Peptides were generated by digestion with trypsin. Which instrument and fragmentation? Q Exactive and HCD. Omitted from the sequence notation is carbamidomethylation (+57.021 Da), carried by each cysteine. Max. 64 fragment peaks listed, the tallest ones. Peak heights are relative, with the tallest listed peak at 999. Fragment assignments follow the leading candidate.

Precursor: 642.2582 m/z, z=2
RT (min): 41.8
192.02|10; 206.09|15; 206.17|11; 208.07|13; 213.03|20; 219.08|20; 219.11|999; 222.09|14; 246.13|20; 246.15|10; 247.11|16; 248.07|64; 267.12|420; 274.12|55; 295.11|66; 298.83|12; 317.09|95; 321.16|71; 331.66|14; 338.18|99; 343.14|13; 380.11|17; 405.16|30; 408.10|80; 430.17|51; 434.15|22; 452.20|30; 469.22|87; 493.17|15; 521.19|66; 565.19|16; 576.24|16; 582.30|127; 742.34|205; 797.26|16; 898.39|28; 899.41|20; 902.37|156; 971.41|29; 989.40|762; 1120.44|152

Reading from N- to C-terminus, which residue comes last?
R = arginine.

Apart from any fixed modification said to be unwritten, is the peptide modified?
None.

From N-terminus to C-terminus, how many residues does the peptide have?
Residues: 9.

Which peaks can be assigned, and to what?
338.18 (y2 +YR), 469.22 (y3 +M), 582.30 (y4 +L), 742.34 (y5 +C), 902.37 (y6 +C), 989.40 (y7 +S), 1120.44 (y8 +M), 295.11 (b2 +YM), 321.16 (y2-NH3), 452.20 (y3-NH3), 267.12 (a2), 219.08 (internal MS), 246.13 (internal CL-CO), 248.07 (internal SC), 274.12 (internal CL), 405.16 (internal CLM), 408.10 (internal SCC), 434.15 (internal CCL), 521.19 (internal SCCL), 565.19 (internal CCLM)

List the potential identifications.
YMSCCLMYR, 99%

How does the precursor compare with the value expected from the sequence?
Error +4.0 ppm vs. calculated m/z 642.2556.

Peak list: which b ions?
b2.

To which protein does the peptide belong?
Tubulin alpha chain (LMXM_13_0280, E9AP62), residues 409 to 417 (shared; other genes: 1).